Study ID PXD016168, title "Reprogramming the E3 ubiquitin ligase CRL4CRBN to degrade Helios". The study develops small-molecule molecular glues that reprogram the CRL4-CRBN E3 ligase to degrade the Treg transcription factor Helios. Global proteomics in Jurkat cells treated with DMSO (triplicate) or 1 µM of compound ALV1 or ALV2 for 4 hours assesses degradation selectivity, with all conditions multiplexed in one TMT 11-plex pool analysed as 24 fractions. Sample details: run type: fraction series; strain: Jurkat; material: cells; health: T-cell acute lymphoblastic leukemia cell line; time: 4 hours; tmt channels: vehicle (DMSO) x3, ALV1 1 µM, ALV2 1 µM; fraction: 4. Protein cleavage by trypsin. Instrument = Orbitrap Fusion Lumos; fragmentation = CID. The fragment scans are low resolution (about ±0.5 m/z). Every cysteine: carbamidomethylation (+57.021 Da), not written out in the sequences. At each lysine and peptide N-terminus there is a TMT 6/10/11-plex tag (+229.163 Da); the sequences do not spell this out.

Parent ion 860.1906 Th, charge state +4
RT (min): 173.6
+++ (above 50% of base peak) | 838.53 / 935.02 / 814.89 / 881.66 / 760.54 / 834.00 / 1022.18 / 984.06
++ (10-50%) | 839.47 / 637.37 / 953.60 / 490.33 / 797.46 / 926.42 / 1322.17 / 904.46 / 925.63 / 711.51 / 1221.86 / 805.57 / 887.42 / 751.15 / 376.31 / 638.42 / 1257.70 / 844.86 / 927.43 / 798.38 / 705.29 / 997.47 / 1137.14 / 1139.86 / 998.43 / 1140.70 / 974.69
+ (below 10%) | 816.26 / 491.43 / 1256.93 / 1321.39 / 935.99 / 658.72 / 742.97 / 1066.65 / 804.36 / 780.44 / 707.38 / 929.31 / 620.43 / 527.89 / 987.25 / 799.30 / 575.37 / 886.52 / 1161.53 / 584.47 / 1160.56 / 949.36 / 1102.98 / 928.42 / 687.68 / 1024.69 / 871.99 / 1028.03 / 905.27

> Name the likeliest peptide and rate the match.
NSVTFVAEQVSHHPPISAFYAECFNK
ID confidence: very high, 99%

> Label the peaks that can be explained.
mz,ion
376.31,y1
490.33,y2
637.37,y3
797.46,y4
926.42,y5
997.47,y6
1160.56,y7
987.25,b16^2
1139.86,b19^2
1256.93,b21^2
1321.39,b22^2
620.43,y3-NH3
780.44,y4-NH3
838.53,y12^2 or b21^3
887.42,y13^2 or y21^3
491.43,y2+i
638.42,y3+i
798.38,y4+i
927.43,y5+i

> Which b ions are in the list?
b16, b19, b21 and b22.

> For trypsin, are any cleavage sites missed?
There are none.